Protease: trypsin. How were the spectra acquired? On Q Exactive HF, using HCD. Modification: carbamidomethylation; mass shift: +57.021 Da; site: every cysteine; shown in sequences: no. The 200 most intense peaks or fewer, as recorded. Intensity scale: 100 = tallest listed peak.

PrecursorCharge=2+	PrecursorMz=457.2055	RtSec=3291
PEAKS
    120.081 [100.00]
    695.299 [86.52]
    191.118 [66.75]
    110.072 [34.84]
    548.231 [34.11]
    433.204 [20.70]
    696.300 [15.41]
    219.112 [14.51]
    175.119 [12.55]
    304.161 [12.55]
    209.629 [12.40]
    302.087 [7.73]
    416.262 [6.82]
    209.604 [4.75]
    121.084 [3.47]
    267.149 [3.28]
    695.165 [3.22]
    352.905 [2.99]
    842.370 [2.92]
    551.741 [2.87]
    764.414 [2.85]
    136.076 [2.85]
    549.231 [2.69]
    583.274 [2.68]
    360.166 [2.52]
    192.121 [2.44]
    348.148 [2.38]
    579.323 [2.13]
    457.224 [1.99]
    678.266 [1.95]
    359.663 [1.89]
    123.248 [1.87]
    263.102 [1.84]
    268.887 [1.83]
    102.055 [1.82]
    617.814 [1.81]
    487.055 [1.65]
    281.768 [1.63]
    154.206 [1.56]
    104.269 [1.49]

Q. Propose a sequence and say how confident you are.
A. AFFDEER
P(correct): 99%

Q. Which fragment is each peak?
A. 175.119 is y1 | 304.161 is y2 | 433.204 is y3 | 548.231 is y4 | 695.299 is y5 | 842.370 is y6 | 219.112 is b2 | 678.266 is y5-NH3 | 191.118 is a2 | 263.102 is int FD | 102.055 is immonium E | 120.081 is immonium F | 121.084 is immonium F 13C | 192.121 is a2 13C | 549.231 is y4 13C | 696.300 is y5 13C

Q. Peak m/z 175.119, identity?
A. The identity of the m/z 175.119 peak is y1: the last residue (R), charge 1+.

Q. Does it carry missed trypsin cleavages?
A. The peptide contains none.